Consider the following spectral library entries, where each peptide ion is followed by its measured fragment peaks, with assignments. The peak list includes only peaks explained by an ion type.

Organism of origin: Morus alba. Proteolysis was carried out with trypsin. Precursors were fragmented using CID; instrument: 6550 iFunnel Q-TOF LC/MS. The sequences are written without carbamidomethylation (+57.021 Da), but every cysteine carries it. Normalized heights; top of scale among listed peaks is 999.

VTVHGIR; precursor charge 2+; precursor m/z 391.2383
72.080 544 immonium V
86.094 149 immonium L/I
110.071 172 immonium H
173.126 753 a2
201.123 216 b2
237.134 191 VH internal
241.642 383 y4++
282.178 320 b3-H2O
291.178 999 y5++
341.702 282 y6++
345.223 409 y3
482.281 331 y4
581.348 417 y5
682.397 247 y6
Estimated confidence: strong, 90%